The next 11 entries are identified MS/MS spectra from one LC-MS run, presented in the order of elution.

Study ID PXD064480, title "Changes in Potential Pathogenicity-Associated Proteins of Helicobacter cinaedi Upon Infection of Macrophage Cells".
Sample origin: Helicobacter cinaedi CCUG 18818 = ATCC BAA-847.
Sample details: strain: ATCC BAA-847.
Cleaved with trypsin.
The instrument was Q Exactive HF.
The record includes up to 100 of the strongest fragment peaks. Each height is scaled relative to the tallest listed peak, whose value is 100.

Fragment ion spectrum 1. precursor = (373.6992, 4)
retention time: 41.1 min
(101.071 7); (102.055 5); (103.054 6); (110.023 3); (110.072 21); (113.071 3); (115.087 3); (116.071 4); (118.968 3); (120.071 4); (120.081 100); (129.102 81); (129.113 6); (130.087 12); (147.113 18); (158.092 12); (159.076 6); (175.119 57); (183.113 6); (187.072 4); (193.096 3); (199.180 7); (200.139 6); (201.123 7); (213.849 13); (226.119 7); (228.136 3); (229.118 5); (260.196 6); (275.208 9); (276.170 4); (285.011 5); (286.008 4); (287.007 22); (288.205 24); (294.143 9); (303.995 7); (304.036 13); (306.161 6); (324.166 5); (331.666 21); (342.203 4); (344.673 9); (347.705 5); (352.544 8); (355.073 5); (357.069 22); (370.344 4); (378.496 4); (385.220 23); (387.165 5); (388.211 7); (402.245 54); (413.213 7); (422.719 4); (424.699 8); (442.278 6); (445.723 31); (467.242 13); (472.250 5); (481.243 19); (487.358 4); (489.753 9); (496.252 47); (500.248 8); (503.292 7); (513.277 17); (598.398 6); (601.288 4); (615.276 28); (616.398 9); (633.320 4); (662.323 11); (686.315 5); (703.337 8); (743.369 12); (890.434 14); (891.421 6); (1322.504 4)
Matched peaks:
  175.119 y1 +R
  288.205 y2 +L
  402.245 y3 +N
  276.170 b2 +FK
  662.323 b5 +DRD
  331.666 b5^2+
  388.211 b6^2+ +I
  890.434 b7 +D
  445.723 b7^2+
  481.243 b8^2+ +A
  158.092 y1-NH3
  385.220 y3-NH3
  513.277 y4-NH3
  387.165 DRD internal
  500.248 DRDI internal
  101.071 imm. Q
  120.081 imm. F
  129.113 imm. R
First choice: FKDRDIDAQNLR picked at isotope +1
P(correct): 0.98
Modified residues: none | Molecular formula: C63H103N21O21 | Calculated mass: 1489.7637 Da | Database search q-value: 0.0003 | Protein: 4-hydroxybenzoate polyprenyltransferase (ubiA, A0AAI8QH24) | Order not shown by the fragments: F1-K2, D3-D5

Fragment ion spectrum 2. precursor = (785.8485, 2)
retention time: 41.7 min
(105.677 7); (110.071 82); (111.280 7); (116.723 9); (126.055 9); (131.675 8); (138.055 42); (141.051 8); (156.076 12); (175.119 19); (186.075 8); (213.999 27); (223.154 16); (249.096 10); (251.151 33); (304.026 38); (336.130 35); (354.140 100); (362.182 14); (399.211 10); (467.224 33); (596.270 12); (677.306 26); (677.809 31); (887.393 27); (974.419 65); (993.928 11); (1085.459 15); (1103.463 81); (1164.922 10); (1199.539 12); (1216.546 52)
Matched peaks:
  175.119 y1 +R
  399.211 y3 +HS
  887.393 y7
  974.419 y8 +S
  1103.463 y9 +E
  1216.546 y10 +L
  677.306 y11^2+ +H
  354.140 b3 +SEH
  467.224 b4 +L
  596.270 b5 +E
  1085.459 y9-H2O
  1199.539 y10-NH3
  336.130 b3-H2O
  223.154 HL-CO internal
  251.151 HL internal
  110.071 imm. H
  677.809 y11^2+ iso1
First choice: SEHLESGWNMHSR picked at isotope +1
P(correct): 0.99
Modified residues: none | Molecular formula: C65H96N22O22S | Calculated mass: 1568.6790 Da | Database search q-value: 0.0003 | Order not shown by the fragments: S1-E2, G7-M10, H11-S12

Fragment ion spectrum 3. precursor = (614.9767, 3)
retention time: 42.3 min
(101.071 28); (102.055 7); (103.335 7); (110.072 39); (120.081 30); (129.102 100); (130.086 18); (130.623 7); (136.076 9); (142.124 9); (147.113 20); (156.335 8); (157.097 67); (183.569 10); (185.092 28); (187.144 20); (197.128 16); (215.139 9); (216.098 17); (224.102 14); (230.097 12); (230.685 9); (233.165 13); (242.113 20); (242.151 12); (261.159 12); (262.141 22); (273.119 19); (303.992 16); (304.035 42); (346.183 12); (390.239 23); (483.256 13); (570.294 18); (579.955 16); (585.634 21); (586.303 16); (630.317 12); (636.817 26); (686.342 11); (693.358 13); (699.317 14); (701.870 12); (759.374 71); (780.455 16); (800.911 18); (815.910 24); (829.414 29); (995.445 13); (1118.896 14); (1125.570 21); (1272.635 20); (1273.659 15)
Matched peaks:
  262.141 y2 +KD
  390.239 y3 +K
  1125.570 y9
  1272.635 y10 +F
  636.817 y10^2+
  693.358 y11^2+ +I
  800.911 y13^2+ +SQ
  829.414 y14^2+ +G
  585.634 y15^3+ +P
  185.092 b2 +SP
  242.113 b3 +G
  570.294 b6 +SQI
  995.445 y8-NH3
  224.102 b3-H2O
  157.097 a2
  273.119 GSQ internal
  483.256 PGSQI internal
  101.071 imm. Q
  102.055 imm. E
  110.072 imm. H
  120.081 imm. F
First choice: SPGSQIFLQNNHEKKD picked at isotope +1
P(correct): 0.90
Modified residues: none | Molecular formula: C79H124N24O27 | Calculated mass: 1840.9068 Da | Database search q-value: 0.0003 | Protein: Flavin reductase like domain-containing protein (HCBAA847_0993, A0AAI8QG30) | Order not shown by the fragments: S4-Q5, L8-E13, K15-D16

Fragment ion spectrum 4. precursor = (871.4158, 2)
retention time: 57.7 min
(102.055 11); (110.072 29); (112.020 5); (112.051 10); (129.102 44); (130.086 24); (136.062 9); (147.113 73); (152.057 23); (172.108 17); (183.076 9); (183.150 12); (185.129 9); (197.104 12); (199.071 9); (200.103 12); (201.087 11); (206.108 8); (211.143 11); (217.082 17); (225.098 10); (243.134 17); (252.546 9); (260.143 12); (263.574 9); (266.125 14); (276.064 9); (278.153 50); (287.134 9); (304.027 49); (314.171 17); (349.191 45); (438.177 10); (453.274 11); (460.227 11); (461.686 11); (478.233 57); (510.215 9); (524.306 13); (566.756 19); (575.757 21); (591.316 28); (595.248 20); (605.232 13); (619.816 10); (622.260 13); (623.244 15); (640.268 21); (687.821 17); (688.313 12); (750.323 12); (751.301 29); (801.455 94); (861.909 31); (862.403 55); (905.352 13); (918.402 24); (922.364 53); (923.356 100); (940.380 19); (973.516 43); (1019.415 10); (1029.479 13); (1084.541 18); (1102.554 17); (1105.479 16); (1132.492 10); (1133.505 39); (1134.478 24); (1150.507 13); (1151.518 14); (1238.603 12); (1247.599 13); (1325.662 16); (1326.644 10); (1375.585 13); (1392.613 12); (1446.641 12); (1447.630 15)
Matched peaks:
  147.113 y1 +K
  278.153 y2 +M
  349.191 y3 +A
  478.233 y4 +E
  591.316 y5 +I
  801.455 y7 +PI
  973.516 y9 +GD
  1238.603 y11 +HQ
  619.816 y11^2+
  1325.662 y12 +S
  200.103 b2 +QA
  287.134 b3 +S
  640.268 b6 +ESH
  940.380 b9 +QGD
  1150.507 b11 +PI
  575.757 b11^2+
  129.102 y1-H2O
  130.086 y1-NH3
  260.143 y2-H2O
  460.227 y4-H2O
  1084.541 y10-NH3
  183.076 b2-NH3
  622.260 b6-H2O
  623.244 b6-NH3
  750.323 b7-H2O
  751.301 b7-NH3
  922.364 b9-H2O
  923.356 b9-NH3
  461.686 b9-H2O^2+
  1019.415 b10-H2O
  510.215 b10-H2O^2+
  1132.492 b11-H2O
  1133.505 b11-NH3
  566.756 b11-H2O^2+
  687.821 b13-H2O^2+
  688.313 b13-NH3^2+
  1446.641 b14-NH3
  172.108 a2
  861.909 precursor-H2O^2+
  862.403 precursor-NH3^2+
  183.150 PI-CO internal
  197.104 SH-CO internal
  199.071 SE-H2O internal
  201.087 EA internal
  211.143 PI internal
  217.082 SE internal
  225.098 SH internal
  243.134 IE internal
  266.125 HQ internal
  314.171 IEA internal
  438.177 HQGD internal
  453.274 PIIE internal
  524.306 PIIEA internal
  102.055 imm. E
  110.072 imm. H
  1151.518 b11 iso1
First choice: QASESHQGDPIIEAMK picked at isotope +1
P(correct): 0.99
Modified residues: none | Molecular formula: C72H117N21O27S | Calculated mass: 1739.8148 Da | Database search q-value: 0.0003 | Protein: Glutamyl-tRNA reductase (hemA, A0AAI8MMI0) | Order not shown by the fragments: Q1-A2, G8-D9, P10-I11

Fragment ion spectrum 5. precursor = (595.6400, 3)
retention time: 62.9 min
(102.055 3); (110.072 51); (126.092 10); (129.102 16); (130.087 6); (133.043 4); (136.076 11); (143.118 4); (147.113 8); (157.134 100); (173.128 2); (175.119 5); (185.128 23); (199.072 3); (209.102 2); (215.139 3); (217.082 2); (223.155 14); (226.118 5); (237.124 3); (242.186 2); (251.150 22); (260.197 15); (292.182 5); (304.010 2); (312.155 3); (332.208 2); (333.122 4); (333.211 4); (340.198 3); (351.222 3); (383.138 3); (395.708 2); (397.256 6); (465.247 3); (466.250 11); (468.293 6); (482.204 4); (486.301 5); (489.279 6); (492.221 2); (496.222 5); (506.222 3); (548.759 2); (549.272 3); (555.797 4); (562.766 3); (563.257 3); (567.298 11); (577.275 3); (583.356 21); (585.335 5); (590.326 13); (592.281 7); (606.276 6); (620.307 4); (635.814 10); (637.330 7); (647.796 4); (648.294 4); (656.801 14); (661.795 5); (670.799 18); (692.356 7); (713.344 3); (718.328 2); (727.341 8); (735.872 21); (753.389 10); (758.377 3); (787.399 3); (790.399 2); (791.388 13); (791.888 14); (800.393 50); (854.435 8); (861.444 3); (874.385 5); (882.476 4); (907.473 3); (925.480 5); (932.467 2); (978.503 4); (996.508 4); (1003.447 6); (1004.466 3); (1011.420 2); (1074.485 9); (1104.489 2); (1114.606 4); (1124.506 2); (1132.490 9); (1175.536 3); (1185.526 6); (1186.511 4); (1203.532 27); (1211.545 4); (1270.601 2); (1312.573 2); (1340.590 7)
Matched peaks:
  147.113 y1 +K
  260.197 y2 +L
  397.256 y3 +H
  468.293 y4 +A
  882.476 y7 +REE
  555.797 y9^2+ +LD
  635.814 y10^2+ +C[Carbamidomethyl]
  692.356 y11^2+ +L
  735.872 y12^2+ +S
  800.393 y13^2+ +E
  185.128 b2 +AI
  787.399 b7
  129.102 y1-H2O
  130.087 y1-NH3
  242.186 y2-H2O
  791.388 y13-H2O^2+
  157.134 a2
  199.072 ES-H2O internal
  209.102 AH internal
  217.082 ES internal
  223.155 HL-CO internal
  251.150 HL internal
  102.055 imm. E
  110.072 imm. H
  133.043 imm. C(cam)
  791.888 y13-H2O^2+ iso1
First choice: AIESLC[Carbamidomethyl]LDREEAHLK picked at isotope +1
P(correct): 0.99
Modified residues: carbamidomethylation on C6 | Molecular formula: C75H126N22O26S | Calculated mass: 1782.8934 Da | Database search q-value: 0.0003 | Protein: Argininosuccinate synthase (argG, A0AAI8MPP7) | Order not shown by the fragments: A1-I2, R9-E11

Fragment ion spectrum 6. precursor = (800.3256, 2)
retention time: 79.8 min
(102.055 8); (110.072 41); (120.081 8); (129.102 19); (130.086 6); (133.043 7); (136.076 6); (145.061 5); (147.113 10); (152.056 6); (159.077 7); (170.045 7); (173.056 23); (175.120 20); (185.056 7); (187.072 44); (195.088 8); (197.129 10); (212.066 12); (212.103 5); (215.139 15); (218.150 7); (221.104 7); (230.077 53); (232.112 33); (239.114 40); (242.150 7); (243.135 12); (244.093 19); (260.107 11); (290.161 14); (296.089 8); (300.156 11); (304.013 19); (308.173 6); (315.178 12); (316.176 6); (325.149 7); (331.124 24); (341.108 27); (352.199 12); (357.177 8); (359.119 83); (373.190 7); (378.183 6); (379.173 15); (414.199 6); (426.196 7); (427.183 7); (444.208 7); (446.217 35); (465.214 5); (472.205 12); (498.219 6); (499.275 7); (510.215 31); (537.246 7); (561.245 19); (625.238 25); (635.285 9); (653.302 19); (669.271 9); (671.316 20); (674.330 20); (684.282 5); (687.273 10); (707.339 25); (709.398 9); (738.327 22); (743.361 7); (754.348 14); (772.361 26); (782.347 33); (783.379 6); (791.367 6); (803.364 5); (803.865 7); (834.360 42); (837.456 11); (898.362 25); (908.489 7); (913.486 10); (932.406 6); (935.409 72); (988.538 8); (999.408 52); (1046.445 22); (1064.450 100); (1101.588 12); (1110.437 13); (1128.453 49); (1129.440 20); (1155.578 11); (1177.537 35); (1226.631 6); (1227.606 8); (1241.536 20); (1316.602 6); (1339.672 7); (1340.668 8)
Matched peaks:
  175.120 y1 +R
  379.173 y3 +GM[Oxidation]
  510.215 y4 +M
  625.238 y5 +D
  738.327 y6 +L
  898.362 y7 +C[Carbamidomethyl]
  999.408 y8 +T
  1128.453 y9 +E
  1241.536 y10 +I
  173.056 b2 +N[Deamidated]G
  230.077 b3 +G
  359.119 b4 +E
  472.205 b5 +I
  315.178 y3-CH4SO
  446.217 y4-CH4SO
  561.245 y5-CH4SO
  674.330 y6-CH4SO
  834.360 y7-CH4SO
  935.409 y8-CH4SO
  1064.450 y9-CH4SO
  1110.437 y9-H2O
  1177.537 y10-CH4SO
  212.066 b3-H2O
  341.108 b4-H2O
  684.282 b7-H2O
  145.061 a2
  331.124 a4
  444.208 a5
  244.093 GGE internal
  300.156 GEI internal
  357.177 GGEI internal
  102.055 imm. E
  133.043 imm. C(cam)
First choice: N[Deamidated]GGEIETC[Carbamidomethyl]LDMGM[Oxidation]R
P(correct): 0.90
Other contenders: N[Deamidated]GGEIETC[Carbamidomethyl]LDM[Oxidation]GMR (prob. 0.10)
These differ only in where the modification sits.
Modified residues: deamidation on N1, carbamidomethylation on C8 and oxidation on M13 | Molecular formula: C61H102N18O26S3 | Calculated mass: 1598.6375 Da | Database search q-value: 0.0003 | Protein: Small ribosomal subunit protein bS6 (rpsF, A0AAI8MLE7) | Order not shown by the fragments: N1-G2, G12-M13

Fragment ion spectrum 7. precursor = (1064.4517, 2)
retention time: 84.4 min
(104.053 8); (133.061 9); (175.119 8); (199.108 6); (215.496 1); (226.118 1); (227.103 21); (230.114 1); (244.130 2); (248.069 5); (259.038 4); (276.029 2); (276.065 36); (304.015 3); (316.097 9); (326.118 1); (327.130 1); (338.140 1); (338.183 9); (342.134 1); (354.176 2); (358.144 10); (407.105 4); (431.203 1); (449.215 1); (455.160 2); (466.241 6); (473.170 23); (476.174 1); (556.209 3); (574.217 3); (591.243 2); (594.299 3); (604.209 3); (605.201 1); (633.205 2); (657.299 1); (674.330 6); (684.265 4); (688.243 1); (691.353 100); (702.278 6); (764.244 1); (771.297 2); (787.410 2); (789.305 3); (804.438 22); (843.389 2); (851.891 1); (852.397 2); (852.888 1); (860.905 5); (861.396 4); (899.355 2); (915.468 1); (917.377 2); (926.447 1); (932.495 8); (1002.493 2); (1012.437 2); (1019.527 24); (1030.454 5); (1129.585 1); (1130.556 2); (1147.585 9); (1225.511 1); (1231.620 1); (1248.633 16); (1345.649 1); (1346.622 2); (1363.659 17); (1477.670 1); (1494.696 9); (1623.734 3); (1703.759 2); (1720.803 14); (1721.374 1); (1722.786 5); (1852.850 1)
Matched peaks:
  175.119 y1 +R
  338.183 y2 +Y
  466.241 y3 +Q
  594.299 y4 +Q
  691.353 y5 +P
  804.438 y6 +L
  932.495 y7 +Q
  1019.527 y8 +S
  1147.585 y9 +Q
  1248.633 y10 +T
  1363.659 y11 +D
  1494.696 y12 +M
  1623.734 y13 +E
  1720.803 y14 +P
  860.905 y14^2+
  276.065 b2 +DC[Carbamidomethyl]
  407.105 b3 +M
  633.205 b5 +PE
  764.244 b6 +M
  449.215 y3-NH3
  674.330 y5-NH3
  787.410 y6-NH3
  915.468 y7-NH3
  1002.493 y8-NH3
  1129.585 y9-H2O
  1130.556 y9-NH3
  1345.649 y11-H2O
  1346.622 y11-NH3
  1477.670 y12-NH3
  1703.759 y14-NH3
  851.891 y14-H2O^2+
  248.069 a2
  605.201 a5
  199.108 PE-CO internal
  226.118 PQ internal
  227.103 PE internal
  230.114 TQ internal
  354.176 PQQ internal
  358.144 MPE internal
  473.170 PEMD internal
  574.217 PEMDT internal
  702.278 PEMDTQ internal
  104.053 imm. M
  852.397 y14-H2O^2+ iso1
First choice: DC[Carbamidomethyl]MPEMDTQSQLPQQYR picked at isotope +1
P(correct): 0.99
Modified residues: carbamidomethylation on C2 | Molecular formula: C86H135N25O32S3 | Calculated mass: 2125.8867 Da | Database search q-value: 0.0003 | Order not shown by the fragments: D1-C2

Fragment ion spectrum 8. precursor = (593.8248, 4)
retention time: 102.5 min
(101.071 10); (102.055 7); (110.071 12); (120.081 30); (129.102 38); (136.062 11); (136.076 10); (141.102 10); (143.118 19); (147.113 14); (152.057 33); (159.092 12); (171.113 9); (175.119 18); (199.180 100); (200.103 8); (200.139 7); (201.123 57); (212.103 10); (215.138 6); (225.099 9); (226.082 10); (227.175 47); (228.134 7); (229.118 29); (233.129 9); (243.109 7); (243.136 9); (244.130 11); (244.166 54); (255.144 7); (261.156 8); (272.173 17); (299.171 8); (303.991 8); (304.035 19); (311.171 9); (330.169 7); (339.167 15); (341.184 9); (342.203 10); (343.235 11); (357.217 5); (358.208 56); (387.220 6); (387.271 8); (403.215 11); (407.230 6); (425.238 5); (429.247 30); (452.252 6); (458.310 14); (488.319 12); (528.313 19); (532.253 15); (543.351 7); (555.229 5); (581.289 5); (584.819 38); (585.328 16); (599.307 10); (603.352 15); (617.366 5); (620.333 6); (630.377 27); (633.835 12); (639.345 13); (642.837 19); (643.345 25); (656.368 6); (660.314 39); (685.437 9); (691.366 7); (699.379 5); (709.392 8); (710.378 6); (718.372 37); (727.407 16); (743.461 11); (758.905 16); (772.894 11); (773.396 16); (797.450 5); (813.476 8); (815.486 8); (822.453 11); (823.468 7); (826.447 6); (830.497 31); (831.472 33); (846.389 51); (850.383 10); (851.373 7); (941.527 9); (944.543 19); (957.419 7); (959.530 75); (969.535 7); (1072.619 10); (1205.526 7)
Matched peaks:
  147.113 y1 +K
  261.156 y2 +N
  358.208 y3 +P
  429.247 y4 +A
  528.313 y5 +V
  656.368 y6 +Q
  727.407 y7 +A
  244.130 b2 +KD
  357.217 b3 +L
  617.366 b5 +LF
  642.837 b12^2+
  691.366 b13^2+ +P
  772.894 b14^2+ +Y
  129.102 y1-H2O
  341.184 y3-NH3
  639.345 y6-NH3
  710.378 y7-NH3
  633.835 b12-H2O^2+
  101.071 imm. Q
  110.071 imm. H
  120.081 imm. F
  136.076 imm. Y
  773.396 b14^2+ iso1
First choice: KDLLFIMAAHGSPYVAQVAPNK picked at isotope +2
P(correct): 0.99
Modified residues: none | Molecular formula: C109H172N28O29S | Calculated mass: 2369.2566 Da | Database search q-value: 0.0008 | Protein: Pyruvate flavodoxin oxidoreductase subunit beta (porB, A0AAI8ML96) | Order not shown by the fragments: K1-D2, L4-F5, I6-S12

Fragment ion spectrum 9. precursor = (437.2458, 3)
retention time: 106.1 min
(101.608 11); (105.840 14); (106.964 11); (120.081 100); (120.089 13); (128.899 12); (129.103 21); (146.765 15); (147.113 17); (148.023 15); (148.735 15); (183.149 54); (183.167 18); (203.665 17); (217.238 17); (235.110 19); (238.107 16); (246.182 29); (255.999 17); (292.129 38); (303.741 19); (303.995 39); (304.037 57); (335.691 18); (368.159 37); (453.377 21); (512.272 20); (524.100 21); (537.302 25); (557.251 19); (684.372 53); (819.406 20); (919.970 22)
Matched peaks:
  147.113 y1 +K
  246.182 y2 +V
  537.302 y5 +GYA
  684.372 y6 +F
  512.272 b5
  129.103 y1-H2O
  292.129 GYA internal
  368.159 FGY internal
  120.081 imm. F
First choice: VSDPILFGYAVK picked at isotope +1
P(correct): 0.90
Modified residues: none | Molecular formula: C63H97N13O17 | Calculated mass: 1307.7125 Da | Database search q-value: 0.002 | Order not shown by the fragments: V1-I5, G8-A10

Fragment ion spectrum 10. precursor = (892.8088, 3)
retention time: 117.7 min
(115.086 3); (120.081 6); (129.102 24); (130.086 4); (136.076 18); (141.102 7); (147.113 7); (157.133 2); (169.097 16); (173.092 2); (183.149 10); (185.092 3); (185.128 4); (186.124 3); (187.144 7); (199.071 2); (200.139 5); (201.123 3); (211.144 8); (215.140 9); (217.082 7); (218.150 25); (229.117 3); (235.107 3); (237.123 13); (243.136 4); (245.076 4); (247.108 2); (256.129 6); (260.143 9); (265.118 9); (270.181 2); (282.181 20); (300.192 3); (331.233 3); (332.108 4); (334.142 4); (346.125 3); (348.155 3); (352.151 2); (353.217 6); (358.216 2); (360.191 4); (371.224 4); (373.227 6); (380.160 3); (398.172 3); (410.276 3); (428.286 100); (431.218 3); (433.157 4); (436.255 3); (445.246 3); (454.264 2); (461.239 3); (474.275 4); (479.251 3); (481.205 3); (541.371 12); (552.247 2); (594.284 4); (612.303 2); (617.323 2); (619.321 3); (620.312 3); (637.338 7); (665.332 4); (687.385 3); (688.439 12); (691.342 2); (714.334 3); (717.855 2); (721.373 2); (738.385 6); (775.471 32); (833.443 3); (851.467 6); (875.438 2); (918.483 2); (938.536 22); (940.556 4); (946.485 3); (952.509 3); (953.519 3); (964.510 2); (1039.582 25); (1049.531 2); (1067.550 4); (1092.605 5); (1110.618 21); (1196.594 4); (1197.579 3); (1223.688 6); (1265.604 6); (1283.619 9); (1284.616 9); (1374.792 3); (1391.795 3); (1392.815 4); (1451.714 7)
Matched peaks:
  147.113 y1 +K
  218.150 y2 +A
  331.233 y3 +I
  428.286 y4 +P
  541.371 y5 +L
  688.439 y6 +F
  775.471 y7 +S
  938.536 y8 +Y
  1039.582 y9 +T
  1110.618 y10 +A
  1391.795 y13 +PAL
  260.143 b2 +MK
  373.227 b3 +I
  474.275 b4 +T
  637.338 b5 +Y
  738.385 b6 +T
  851.467 b7 +L
  952.509 b8 +T
  1067.550 b9 +D
  1196.594 b10 +E
  1283.619 b11 +S
  1451.714 b13 +PA
  129.102 y1-H2O
  130.086 y1-NH3
  200.139 y2-H2O
  201.123 y2-NH3
  410.276 y4-H2O
  1092.605 y10-H2O
  619.321 b5-H2O
  620.312 b5-NH3
  1049.531 b9-H2O
  1265.604 b11-H2O
  141.102 PA-CO internal
  157.133 AL-CO internal
  169.097 PA internal
  173.092 AT internal
  183.149 LP-CO internal
  185.092 SP internal
  185.128 AL internal
  187.144 IT-CO internal
  199.071 TD-H2O internal
  211.144 LP internal
  215.140 IT internal
  217.082 TD internal
  235.107 SF internal
  237.123 TY-CO internal
  245.076 DE internal
  247.108 TY-H2O internal
  256.129 SPA internal
  265.118 TY internal
  282.181 PAL internal
  332.108 DES internal
  334.142 TYS-H2O internal
  346.125 TDE internal
  352.151 TYS internal
  353.217 PALA internal
  380.160 YSF-H2O internal
  398.172 YSF internal
  433.157 TDES internal
  445.246 SFLP internal
  454.264 PALAT internal
  479.251 ITYT internal
  120.081 imm. F
  136.076 imm. Y
  953.519 b8 iso1
  1284.616 b11 iso1
First choice: MKITYTLTDESPALATYSFLPIAK picked at isotope +2
P(correct): 0.99
Modified residues: none | Molecular formula: C124H196N26O37S | Calculated mass: 2673.3975 Da | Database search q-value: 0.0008 | Order not shown by the fragments: M1-K2, P12-A13

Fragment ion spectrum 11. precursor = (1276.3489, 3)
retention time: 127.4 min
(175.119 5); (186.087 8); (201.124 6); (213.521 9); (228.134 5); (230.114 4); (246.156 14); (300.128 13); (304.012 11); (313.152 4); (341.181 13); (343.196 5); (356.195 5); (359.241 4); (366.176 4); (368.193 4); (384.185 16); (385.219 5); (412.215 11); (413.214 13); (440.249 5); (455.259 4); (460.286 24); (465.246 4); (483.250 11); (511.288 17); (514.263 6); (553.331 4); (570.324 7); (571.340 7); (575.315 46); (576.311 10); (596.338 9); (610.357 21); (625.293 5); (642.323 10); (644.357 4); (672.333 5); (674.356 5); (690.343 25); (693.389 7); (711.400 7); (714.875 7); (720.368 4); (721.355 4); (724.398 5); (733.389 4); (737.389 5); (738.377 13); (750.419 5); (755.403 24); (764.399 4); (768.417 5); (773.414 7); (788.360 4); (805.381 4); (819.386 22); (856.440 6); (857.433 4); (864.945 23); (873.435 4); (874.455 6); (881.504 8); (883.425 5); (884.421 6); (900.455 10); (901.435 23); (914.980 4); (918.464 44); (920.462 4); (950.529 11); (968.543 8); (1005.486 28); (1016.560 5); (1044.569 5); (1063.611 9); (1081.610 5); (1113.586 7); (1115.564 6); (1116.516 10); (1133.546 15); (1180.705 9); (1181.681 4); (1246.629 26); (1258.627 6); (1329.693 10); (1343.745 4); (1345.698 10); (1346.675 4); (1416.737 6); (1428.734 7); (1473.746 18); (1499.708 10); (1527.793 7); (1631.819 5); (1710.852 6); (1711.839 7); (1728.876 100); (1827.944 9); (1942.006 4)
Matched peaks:
  175.119 y1 +R
  246.156 y2 +A
  359.241 y3 +I
  460.286 y4 +T
  575.315 y5 +D
  690.343 y6 +N[Deamidated]
  819.386 y7 +E
  1005.486 y9 +SV
  1133.546 y10 +Q
  1246.629 y11 +L
  1345.698 y12 +V
  1416.737 y13 +A
  1473.746 y14 +G
  737.389 y14^2+
  1631.819 y16 +SA
  1728.876 y17 +P
  864.945 y17^2+
  1827.944 y18 +V
  186.087 b2 +GQ
  300.128 b3 +N
  413.214 b4 +I
  514.263 b5 +T
  642.323 b6 +Q
  755.403 b7 +L
  918.464 b8 +Y
  1258.627 b12
  1329.693 b13 +A
  1428.734 b14 +V
  672.333 y6-H2O
  1116.516 y10-NH3
  1710.852 y17-H2O
  1711.839 y17-NH3
  856.440 y17-NH3^2+
  625.293 b6-NH3
  738.377 b7-NH3
  900.455 b8-H2O
  901.435 b8-NH3
  385.219 a4
  201.124 VT internal
  228.134 NI internal
  230.114 TQ internal
  313.152 PSAG internal
  341.181 PSGV internal
  343.196 ITQ internal
  356.195 QNI internal
  384.185 PSAGA internal
  511.288 PSGVAV internal
First choice: GQNITQLYPSGVAVVTGLSLVPSAGAVLQSVEN[Deamidated]DTIAR picked at isotope +1
P(correct): 0.90
Modified residues: deamidation on N33 | Molecular formula: C167H277N45O57 | Calculated mass: 3825.0160 Da | Protein: Translation initiation factor IF-2 (infB, A0AAI8MKP0) | Order not shown by the fragments: G1-Q2, P9-V12, V15-L20, S23-A24, S30-V31